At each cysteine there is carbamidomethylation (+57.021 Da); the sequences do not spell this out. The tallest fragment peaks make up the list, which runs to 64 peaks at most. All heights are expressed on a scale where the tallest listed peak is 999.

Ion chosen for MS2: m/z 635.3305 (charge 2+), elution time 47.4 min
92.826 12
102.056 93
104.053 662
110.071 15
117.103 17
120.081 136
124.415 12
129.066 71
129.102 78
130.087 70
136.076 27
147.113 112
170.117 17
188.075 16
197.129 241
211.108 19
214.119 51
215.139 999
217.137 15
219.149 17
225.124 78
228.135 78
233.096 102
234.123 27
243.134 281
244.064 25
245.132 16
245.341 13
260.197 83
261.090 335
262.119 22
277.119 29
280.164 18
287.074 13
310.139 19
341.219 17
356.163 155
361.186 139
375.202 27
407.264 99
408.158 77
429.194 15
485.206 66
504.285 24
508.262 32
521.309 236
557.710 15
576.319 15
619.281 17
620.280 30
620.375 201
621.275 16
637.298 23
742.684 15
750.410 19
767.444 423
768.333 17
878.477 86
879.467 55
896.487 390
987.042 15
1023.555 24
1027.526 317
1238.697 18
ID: EIMEFVNFLK [near certain]
Modified residues: none
Elemental formula: C60H92N12O16S
Error: -0.8 ppm
Intensity explained: 86%
Bonds covered: 8 of 9
Protein match: Mitochondrial inner membrane m-AAA protease component AFG3L2 (AFG3L2, Q9Y4W6)
Residues: 319-328
Species: Homo sapiens
Explained peaks: 102.056 = a1; 104.053 = imm M; 120.081 = imm F; 129.102 = y1-H2O; 130.087 = y1-NH3; 147.113 = y1; 214.119 = internal VN; 215.139 = a2; 217.137 = internal IM-CO; 225.124 = b2-H2O; 233.096 = internal ME-CO; 234.123 = internal NF-CO; 243.134 = b2; 245.132 = internal IM; 260.197 = y2; 261.090 = internal ME; 262.119 = internal NF; 277.119 = internal EF; 356.163 = b3-H2O; 361.186 = internal FVN; 375.202 = internal NFL; 407.264 = y3; 408.158 = internal MEF; 485.206 = b4-H2O; 504.285 = y4-NH3; 521.309 = y4; 620.375 = y5; 750.410 = y6-NH3; 767.444 = y6; 878.477 = y7-H2O; 879.467 = y7-NH3; 896.487 = y7; 1027.526 = y8

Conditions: Origin (species): Homo sapiens. Sample details: run type: fraction series; strain: Hep3B; material: cells; health: hepatocellular carcinoma; method: Q Exactive, data-dependent LC-MS/MS; fraction: fraction 15. These are HCD spectra.